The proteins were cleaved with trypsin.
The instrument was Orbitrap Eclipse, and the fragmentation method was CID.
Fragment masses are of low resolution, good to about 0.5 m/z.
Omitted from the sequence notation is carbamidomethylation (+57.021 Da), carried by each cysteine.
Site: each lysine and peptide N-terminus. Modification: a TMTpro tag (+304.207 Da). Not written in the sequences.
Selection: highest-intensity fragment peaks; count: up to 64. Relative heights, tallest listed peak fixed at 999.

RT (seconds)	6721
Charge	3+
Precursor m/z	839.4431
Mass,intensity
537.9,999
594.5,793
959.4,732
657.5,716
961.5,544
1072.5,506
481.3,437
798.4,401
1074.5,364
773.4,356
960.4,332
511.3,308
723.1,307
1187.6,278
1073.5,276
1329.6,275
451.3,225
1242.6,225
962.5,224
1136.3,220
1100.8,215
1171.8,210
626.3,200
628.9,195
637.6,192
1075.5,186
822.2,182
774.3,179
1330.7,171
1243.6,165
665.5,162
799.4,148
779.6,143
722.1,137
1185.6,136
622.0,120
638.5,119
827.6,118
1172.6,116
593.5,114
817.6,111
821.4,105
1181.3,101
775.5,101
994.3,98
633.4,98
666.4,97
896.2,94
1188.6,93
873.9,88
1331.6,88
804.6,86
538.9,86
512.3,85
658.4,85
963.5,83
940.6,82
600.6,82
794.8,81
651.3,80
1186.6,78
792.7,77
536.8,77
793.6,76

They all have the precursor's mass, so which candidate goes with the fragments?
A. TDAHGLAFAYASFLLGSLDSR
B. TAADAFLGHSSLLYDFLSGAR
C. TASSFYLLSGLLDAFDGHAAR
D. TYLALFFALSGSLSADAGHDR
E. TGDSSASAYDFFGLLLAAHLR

The peptide is TASSFYLLSGLLDAFDGHAAR (C). Compare the matched b and y ions: 4 for A, 7 for B, 22 for C, 2 for D and 5 for E.

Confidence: 99%
Annotation: y5 511.3, y6 626.3, y7 773.4, y9 959.4, y10 1072.5, y10^2 536.8, y11 1185.6, y11^2 593.5, y12 1242.6, y12^2 622.0, y13 1329.6, y13^2 665.5, y14^2 722.1, b4 651.3, b5 798.4, b6 961.5, b7 1074.5, b7^2 537.9, b8 1187.6, b8^2 594.5, b11^2 723.1, b12^2 779.6, b18^2 1100.8, b19^2 1136.3, b20^2 1171.8, b4-H2O 633.4, b10-H2O^2 657.5, y5 M+1 512.3, y7 M+1 774.3, b5 M+1 799.4, y9 M+1 960.4, b6 M+1 962.5, y10 M+1 1073.5, b7 M+1 1075.5, y11 M+1 1186.6, b8 M+1 1188.6, y12 M+1 1243.6, y13 M+1 1330.7